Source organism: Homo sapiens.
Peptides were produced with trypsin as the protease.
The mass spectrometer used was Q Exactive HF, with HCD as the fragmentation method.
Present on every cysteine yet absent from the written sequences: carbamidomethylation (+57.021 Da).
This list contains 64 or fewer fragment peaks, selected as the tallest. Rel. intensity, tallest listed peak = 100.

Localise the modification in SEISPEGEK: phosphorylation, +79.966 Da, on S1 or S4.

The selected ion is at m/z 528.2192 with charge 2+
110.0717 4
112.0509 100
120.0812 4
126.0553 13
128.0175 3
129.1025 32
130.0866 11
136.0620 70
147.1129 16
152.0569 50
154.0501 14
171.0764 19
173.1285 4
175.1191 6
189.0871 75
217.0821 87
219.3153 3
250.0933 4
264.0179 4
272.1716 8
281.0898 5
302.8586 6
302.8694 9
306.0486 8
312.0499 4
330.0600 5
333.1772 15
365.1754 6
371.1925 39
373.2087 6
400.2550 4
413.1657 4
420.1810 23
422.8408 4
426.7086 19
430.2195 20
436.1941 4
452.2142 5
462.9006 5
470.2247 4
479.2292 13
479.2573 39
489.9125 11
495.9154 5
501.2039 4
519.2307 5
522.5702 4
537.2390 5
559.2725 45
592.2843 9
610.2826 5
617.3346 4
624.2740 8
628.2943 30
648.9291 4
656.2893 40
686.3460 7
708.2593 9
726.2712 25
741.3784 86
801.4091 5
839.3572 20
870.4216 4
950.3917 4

The site is S4, that is, SEIS[+79.9663]PEGEK. The modification must be on S4, not on S1, to fit b2 at 217.0821, y7++ at 420.1810 and y6 at 726.2712.

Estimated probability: 99%
Peak labels: 129.1025: y1-H2O; 130.0866: y1-NH3; 147.1129: y1; 189.0871: a2; 217.0821: b2; 281.0898: IS[+79.9663] internal; 333.1772: y3; 371.1925: y7-H3PO4++; 413.1657: PEGE internal; 420.1810: y7++; 479.2292: prec-H3PO4++; 559.2725: y5; 628.2943: y6-H3PO4; 708.2593: y6-H2O; 726.2712: y6; 741.3784: y7-H3PO4; 839.3572: y7; 870.4216: y8-H3PO4; 950.3917: y8-H2O